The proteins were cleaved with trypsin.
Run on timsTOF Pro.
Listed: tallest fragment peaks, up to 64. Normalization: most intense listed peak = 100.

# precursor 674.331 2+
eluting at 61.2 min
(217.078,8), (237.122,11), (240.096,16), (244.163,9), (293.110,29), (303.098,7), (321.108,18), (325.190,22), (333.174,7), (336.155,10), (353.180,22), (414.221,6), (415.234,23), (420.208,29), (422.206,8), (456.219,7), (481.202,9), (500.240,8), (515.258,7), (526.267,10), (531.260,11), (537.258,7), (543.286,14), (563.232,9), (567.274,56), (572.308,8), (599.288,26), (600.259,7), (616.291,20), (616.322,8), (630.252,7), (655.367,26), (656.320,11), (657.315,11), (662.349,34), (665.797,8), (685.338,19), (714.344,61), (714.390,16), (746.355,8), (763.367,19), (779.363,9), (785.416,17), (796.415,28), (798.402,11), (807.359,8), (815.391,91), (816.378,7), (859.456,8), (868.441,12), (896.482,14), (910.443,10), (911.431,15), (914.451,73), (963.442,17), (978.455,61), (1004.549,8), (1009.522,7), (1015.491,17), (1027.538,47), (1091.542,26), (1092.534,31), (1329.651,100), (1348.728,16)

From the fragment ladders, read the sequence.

Since the precursor at m/z 674.331 has charge 2+, its neutral mass is 1346.647 Da.

Start at 19.018 (water plus a proton) and follow the y series from the C-terminus:
y? 333.174: +314.156 = a gap that could be K + W, or Q + W
y? 420.208: +87.034 = S
y? 567.274: +147.066 = F
y? 714.344: +147.070 = F
y? 815.391: +101.047 = T
y? 978.455: +163.064 = Y
y? 1091.542: +113.087 = L/I
MH+ exceeds the last y ion by 256.11, corresponding to a mass that would fit Q + Q

These steps get as far as [256.11]LYTFFS[314.156], leaving the gaps open. L stands for leucine or isoleucine, which have the same mass.

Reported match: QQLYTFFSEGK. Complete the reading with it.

The gap of 256.11 is QQ, calculated 256.117.
The gap of 314.156 is EGK, calculated 314.159.
The peptide's calculated mass is 1346.651 Da.

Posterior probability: 99%
Fragment matches: 815.39 is y7; 978.46 is y8; 714.34 is y6; 567.27 is y5; 420.21 is y4; 1091.54 is y9; 353.18 is b3-NH3; 763.37 is b6-H2O; 1015.49 is b8; 240.10 is b2-NH3; 911.43 is b7-NH3; 910.44 is b7-H2O; 515.26 is b4-H2O; 333.17 is y3